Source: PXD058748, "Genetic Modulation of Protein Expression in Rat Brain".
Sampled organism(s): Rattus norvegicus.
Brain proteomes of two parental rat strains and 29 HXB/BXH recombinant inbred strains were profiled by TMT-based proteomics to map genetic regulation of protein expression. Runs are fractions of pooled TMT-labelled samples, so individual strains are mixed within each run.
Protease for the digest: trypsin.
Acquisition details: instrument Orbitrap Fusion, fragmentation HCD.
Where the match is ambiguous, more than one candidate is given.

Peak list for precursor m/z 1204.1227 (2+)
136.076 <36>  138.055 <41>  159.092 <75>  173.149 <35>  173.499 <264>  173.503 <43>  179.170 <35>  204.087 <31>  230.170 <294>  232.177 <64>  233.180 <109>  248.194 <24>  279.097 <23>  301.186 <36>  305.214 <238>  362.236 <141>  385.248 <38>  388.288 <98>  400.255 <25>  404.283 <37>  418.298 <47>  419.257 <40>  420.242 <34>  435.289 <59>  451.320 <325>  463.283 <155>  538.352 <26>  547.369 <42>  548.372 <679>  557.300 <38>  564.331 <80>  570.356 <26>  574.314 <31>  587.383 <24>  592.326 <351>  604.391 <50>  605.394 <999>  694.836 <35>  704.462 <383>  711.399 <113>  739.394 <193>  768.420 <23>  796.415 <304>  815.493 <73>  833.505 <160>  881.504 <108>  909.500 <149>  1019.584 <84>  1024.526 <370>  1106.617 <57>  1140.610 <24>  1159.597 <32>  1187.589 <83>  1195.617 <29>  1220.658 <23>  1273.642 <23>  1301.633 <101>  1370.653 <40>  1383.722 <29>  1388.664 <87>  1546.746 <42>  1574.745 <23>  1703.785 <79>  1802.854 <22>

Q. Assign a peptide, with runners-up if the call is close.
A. [TMTpro]-GTEFGIDYNSWEVGPK[TMTpro] - very strong

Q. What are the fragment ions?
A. immonium Y 136.08, immonium W 159.09, int. DY 279.10, whole tag 305.21, b1 362.24, a2 435.29, y1 451.32, b2 463.28, y2 548.37, a3 564.33, b3-H2O 574.31, y3-H2O 587.38, b3 592.33, y3 605.39, y4 704.46, a4 711.40, b4 739.39, a5 768.42, b5 796.42, y5-H2O 815.49, y5 833.51, a6 881.50, b6 909.50, y6 1019.58, b7 1024.53, y7 1106.62, a8 1159.60, b8 1187.59, precursor-NH3++ 1195.62, y8 1220.66, a9 1273.64, b9 1301.63, b10-H2O 1370.65, y9 1383.72, b10 1388.66, a11 1546.75, b11 1574.75, b12 1703.79, b13 1802.85

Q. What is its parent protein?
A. Protein AAR2 homolog (Aar2, A0A0G2K0P7), residues 65 to 80.

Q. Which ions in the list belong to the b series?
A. b1, b2, b3, b4, b5, b6, b7, b8, b9, b10, b11, b12 and b13.